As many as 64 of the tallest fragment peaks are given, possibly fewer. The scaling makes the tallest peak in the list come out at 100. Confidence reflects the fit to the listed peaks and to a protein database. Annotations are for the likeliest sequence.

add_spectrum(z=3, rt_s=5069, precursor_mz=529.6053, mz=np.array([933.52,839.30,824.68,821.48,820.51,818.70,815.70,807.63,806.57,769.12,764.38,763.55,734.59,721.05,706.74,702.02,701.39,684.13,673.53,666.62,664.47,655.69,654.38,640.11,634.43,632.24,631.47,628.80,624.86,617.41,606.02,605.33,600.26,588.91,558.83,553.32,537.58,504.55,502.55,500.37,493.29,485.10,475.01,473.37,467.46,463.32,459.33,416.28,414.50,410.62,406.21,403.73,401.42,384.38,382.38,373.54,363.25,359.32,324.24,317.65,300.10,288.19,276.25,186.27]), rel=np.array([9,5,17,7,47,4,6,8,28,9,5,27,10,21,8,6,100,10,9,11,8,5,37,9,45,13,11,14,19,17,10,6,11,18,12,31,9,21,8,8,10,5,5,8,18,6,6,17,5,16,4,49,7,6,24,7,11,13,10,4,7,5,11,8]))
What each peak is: {"b(7)": 820.51, "b(5)": 634.43, "y(5)": 654.38, "y(4)": 553.32, "b(6)": 763.55, "b(6)^2": 382.38, "b(12)^2": 721.05, "b(8)^2": 467.46, "y(10)-H2O^2": 588.91, "b(5)-NH3": 617.41, "y(11)^2": 666.62, "b(8)": 933.52, "b(7) iso1": 821.48, "y(6)^2": 384.38, "b(6) iso1": 764.38, "y(3)": 406.21}
Sequences that fit: {"[Formyl]-LNHQLEGLTFQMK": "65%"}
Precursor neutral mass: 1585.794 Da

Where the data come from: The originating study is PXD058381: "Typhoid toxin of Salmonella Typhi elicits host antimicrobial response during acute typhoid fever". Derived from Homo sapiens. Proteins were cut into peptides with trypsin. Which instrument and fragmentation? LTQ Orbitrap Elite and CID. Fragment tolerance: 0.5 m/z.